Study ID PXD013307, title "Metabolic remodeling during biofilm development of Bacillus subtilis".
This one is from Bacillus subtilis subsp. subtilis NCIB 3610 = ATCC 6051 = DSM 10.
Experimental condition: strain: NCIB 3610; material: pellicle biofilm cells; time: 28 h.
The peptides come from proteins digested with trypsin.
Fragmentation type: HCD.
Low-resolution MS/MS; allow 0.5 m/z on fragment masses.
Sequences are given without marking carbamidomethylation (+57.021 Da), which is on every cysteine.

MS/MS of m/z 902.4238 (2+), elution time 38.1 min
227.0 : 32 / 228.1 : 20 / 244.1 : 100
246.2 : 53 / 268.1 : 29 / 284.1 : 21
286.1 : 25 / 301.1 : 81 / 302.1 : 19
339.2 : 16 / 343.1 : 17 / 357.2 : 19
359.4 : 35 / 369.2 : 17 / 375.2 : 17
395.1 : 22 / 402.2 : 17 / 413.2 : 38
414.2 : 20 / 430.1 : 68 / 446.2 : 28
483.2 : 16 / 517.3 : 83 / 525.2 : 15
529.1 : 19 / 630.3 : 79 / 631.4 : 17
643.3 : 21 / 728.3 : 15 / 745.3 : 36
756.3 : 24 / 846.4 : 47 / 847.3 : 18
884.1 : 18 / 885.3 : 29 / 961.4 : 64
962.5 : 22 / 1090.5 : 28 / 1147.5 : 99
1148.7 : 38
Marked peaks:
m/z 246.2: y2
m/z 359.4: y3
m/z 517.3: y5
m/z 630.3: y6
m/z 745.3: y7
m/z 846.4: y8
m/z 961.4: y9
m/z 1090.5: y10
m/z 1147.5: y11
m/z 244.1: b2
m/z 301.1: b3
m/z 728.3: y7-NH3
m/z 227.0: b2-NH3
m/z 284.1: b3-NH3
m/z 525.2: b5-H2O
m/z 402.2: a4
m/z 413.2: b4-NH3 or y4-NH3
m/z 430.1: b4 or y4
m/z 847.3: y8 M+1
m/z 962.5: y9 M+1
Candidates, best first:
1. DQGELNGEDTDISALAR (0.95)
PTMs: none
Formula: C72H118N22O32
Calculated mass: 1802.8282 Da
Precursor error: +2.7 ppm
Bond coverage: 11 of 16
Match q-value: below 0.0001